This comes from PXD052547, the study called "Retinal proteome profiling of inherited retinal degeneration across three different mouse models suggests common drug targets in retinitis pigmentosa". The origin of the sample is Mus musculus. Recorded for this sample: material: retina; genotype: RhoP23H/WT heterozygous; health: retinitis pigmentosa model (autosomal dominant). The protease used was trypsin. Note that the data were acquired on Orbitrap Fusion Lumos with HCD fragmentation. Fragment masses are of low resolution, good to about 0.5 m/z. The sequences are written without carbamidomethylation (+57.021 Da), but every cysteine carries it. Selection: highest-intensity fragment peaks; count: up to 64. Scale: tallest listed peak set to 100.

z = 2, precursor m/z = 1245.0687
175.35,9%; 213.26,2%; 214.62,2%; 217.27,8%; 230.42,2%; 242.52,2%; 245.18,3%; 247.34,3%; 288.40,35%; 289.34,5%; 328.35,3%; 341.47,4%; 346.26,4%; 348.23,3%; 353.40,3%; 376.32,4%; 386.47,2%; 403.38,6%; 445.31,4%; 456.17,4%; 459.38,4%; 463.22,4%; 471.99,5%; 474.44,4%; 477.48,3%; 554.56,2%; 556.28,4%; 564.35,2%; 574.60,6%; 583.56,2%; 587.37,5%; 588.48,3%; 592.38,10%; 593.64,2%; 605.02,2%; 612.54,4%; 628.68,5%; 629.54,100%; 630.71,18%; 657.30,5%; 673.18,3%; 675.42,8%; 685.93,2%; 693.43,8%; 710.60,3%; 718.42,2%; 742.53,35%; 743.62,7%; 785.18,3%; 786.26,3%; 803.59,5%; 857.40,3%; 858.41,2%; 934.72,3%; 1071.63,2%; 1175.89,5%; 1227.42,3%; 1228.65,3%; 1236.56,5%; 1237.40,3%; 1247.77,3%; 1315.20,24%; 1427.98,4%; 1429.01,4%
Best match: SEMDETQIQLAGDDVDLPEDLR (confident)
Modified residues: none | Elemental formula: C102H165N27O43S | Calculated monoisotopic mass: 2488.1275 Da | Explained intensity: 62% | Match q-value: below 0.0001 | Order not fixed by the main ion series: S1-E2, Q7-Q9, L10-D16, P18-E19
Fragment matches: 175.35: y1; 288.40: y2; 403.38: y3; 629.54: y5; 742.53: y6; 1427.98: y13; 217.27: b2; 348.23: b3; 463.22: b4; 592.38: b5; 693.43: b6; 386.47: y3-NH3; 612.54: y5-NH3; 445.31: b4-H2O; 675.42: b6-H2O; 803.59: b7-H2O; 1228.65: b11-H2O; 564.35: a5; 630.71: y5 isotope; 743.62: y6 isotope